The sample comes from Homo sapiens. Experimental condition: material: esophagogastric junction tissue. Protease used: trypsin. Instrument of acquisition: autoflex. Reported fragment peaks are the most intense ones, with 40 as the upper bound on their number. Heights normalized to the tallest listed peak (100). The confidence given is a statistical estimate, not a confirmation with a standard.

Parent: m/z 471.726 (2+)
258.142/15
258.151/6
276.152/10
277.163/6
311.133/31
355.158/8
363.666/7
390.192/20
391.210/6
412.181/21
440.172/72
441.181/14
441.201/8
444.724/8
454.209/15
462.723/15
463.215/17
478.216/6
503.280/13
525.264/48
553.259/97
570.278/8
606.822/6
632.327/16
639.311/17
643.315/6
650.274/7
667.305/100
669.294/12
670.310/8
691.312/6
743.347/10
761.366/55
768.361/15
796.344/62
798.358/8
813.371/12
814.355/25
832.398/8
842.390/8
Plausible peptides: no reliable match